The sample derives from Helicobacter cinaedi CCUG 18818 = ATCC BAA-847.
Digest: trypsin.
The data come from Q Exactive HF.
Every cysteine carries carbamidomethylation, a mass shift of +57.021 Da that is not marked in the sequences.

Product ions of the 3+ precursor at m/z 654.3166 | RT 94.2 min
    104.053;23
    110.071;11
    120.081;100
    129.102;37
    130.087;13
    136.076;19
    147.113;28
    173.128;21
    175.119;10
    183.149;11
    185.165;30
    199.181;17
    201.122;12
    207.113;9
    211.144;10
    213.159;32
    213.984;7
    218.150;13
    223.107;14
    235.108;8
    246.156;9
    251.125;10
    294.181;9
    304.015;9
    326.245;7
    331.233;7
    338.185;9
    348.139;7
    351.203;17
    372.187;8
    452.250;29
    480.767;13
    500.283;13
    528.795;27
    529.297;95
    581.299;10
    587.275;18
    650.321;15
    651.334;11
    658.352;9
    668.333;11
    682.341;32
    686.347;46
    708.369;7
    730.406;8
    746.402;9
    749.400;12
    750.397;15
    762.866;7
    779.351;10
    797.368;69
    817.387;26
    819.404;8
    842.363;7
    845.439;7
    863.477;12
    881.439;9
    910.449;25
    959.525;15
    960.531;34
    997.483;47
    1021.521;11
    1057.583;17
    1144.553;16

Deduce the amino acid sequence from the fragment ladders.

The neutral mass of the precursor (m/z 654.3166, 3+) is 1959.928 Da.

We read the y series from the C-terminus, starting from water plus a proton (19.018):
y1 147.113: +128.095 = K
y2 294.181: +147.068 = F
y3 351.203: +57.022 = G
y4 452.250: +101.047 = T
y5 581.299: +129.049 = E
y6 682.341: +101.042 = T
y7 797.368: +115.027 = D
y8 910.449: +113.081 = L/I
y9 997.483: +87.034 = S
y10 1144.553: +147.070 = F
From the final y ion to the full peptide (MH+): 816.38 = an unresolved gap

Beginning at a proton (1.007), read the b ions from the N-terminus:
b(n) 372.187: +371.180 = an unresolved gap
b(n) 587.275: +215.088 = possibly N + T, or Q + S
b(n) 686.347: +99.072 = V
b(n) 817.387: +131.040 = M

The steps fix <371.180><215.088>VMFSLDTETGFK, where a mass stands for residues that they leave open. L stands for leucine or isoleucine, which have the same mass.

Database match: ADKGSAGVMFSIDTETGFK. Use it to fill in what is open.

The gap of 371.180 is ADKG, calculated 371.180.
The gap of 215.088 is SAG, calculated 215.091.
Peptide mass: 1959.925 Da (calculated).

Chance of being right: 99%
Marked peaks:
  104.053 immonium M
  120.081 immonium F
  129.102 y1-18
  130.087 y1-17
  147.113 y1
  173.128 int(SI-28)
  201.122 int(SI)
  207.113 int(FS-28)
  235.108 int(FS)
  294.181 y2
  351.203 y3
  372.187 b4
  452.250 y4
  581.299 y5
  587.275 b7
  658.352 a8
  668.333 b8-18
  682.341 y6
  686.347 b8
  779.351 y7-18
  797.368 y7
  817.387 b9
  910.449 y8
  997.483 y9
  1144.553 y10